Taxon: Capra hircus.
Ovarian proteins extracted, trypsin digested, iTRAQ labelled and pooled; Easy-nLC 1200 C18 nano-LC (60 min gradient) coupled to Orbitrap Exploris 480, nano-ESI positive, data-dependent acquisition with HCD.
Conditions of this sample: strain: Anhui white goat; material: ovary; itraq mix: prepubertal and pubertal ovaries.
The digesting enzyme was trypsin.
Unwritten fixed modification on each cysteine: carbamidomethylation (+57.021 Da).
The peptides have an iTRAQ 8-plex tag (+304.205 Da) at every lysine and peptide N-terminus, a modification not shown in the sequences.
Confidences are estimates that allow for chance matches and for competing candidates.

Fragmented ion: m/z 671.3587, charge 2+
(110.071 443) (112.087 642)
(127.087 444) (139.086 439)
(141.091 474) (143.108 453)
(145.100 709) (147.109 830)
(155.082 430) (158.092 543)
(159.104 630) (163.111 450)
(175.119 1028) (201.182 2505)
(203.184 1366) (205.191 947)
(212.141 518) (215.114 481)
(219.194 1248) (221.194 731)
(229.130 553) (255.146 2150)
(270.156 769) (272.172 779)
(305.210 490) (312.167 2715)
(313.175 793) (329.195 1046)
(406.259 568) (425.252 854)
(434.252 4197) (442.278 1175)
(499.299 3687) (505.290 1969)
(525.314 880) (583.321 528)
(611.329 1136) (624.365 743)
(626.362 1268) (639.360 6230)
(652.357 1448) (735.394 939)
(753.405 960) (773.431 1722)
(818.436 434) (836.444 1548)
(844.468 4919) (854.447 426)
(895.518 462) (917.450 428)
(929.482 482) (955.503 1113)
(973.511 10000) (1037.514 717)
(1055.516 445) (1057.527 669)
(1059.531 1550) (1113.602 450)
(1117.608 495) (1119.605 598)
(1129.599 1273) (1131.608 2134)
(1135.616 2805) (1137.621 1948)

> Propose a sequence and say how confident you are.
{"EAFTM[+15.9949]IGPR": "99%"}

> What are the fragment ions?
112.087 is imm(R-NH3); 158.092 is y1-NH3; 175.119 is y1; 255.146 is y2-NH3; 272.172 is y2; 305.210 is cleaved tag; 312.167 is y3-NH3; 329.195 is y3; 406.259 is a1; 425.252 is y4-NH3; 434.252 is b1; 442.278 is y4; 505.290 is b2; 525.314 is y5-CH4SO; 624.365 is a3; 626.362 is y6-CH4SO; 639.360 is prec-CH4SO++; 652.357 is b3; 735.394 is b4-H2O; 753.405 is b4; 773.431 is y7-CH4SO; 836.444 is b5-CH4SO; 844.468 is y8-CH4SO

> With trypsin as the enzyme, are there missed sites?
Zero.